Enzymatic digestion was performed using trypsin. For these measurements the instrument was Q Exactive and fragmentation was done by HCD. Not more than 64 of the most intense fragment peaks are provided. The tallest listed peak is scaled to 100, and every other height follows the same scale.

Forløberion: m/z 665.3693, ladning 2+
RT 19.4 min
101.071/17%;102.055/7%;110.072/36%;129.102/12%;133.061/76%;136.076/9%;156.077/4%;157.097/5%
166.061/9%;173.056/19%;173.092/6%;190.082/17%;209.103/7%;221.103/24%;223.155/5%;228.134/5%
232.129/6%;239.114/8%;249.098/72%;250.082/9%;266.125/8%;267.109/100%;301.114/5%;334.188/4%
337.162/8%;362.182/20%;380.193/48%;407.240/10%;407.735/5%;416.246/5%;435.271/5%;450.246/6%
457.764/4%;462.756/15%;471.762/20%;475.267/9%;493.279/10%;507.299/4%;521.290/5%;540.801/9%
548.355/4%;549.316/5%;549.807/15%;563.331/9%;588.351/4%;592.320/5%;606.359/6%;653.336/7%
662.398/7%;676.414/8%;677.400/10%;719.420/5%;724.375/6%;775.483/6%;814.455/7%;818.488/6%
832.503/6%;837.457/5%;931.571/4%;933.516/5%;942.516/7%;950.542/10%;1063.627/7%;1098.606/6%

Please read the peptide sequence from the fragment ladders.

For precursor m/z 665.3693 and charge 2+: neutral mass 1328.724 Da.

Series: y; read from: C-terminus; start: water plus a proton (19.018):
y1 133.061: +114.043 = N
y2 232.129: +99.068 = V
y 653.336: +421.207 = a gap, left open
y 724.375: +71.039 = A
y 837.457: +113.082 = L/I
y 950.542: +113.085 = L/I
y 1063.627: +113.085 = L/I
How far from the last y ion to MH+? 266.10 = a gap (could be E + H, in either order)

b series from the N-terminal end, starting value H+ (1.007):
b2 267.109: +266.102 = a gap (could be E + H, in either order)
b3 380.193: +113.084 = L/I
b4 493.279: +113.086 = L/I
b5 606.359: +113.080 = L/I
b6 677.400: +71.041 = A
b7 814.455: +137.055 = H
b8 942.516: +128.061 = Q
b 1098.606: +156.090 = a gap (could be R, or G + V, in either order)
Spacing between the final b ion and MH+ minus water: 213.11 = a gap (could be G + R, or N + V, in either order)

Combined: {266.102}LLLAHQ{156.090}VN. These steps give only the mass of each gap. Each L may be isoleucine.

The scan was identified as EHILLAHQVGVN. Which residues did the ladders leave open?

266.102 = EH (calculated 266.102)
156.090 = VG (calculated 156.090)
The whole peptide comes to 1328.720 Da, against 1328.724 measured.

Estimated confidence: 99%
Assigned peaks: 133.061 y1 | 232.129 y2 | 653.336 y6 | 724.375 y7 | 837.457 y8 | 950.542 y9 | 1063.627 y10 | 267.109 b2 | 380.193 b3 | 493.279 b4 | 606.359 b5 | 677.400 b6 | 814.455 b7 | 407.735 b7 2+ | 942.516 b8 | 471.762 b8 2+ | 521.290 b9 2+ | 1098.606 b10 | 549.807 b10 2+ | 933.516 y9-NH3 | 249.098 b2-H2O | 362.182 b3-H2O | 475.267 b4-H2O | 588.351 b5-H2O | 462.756 b8-H2O 2+ | 540.801 b10-H2O 2+ | 102.055 a1 | 239.114 a2 | 129.102 internal-VG-CO | 157.097 internal-VG | 209.103 internal-AH | 228.134 internal-QV | 266.125 internal-HQ | 337.162 internal-AHQ | 435.271 internal-LLAH | 450.246 internal-LAHQ | 101.071 immonium Q | 110.072 immonium H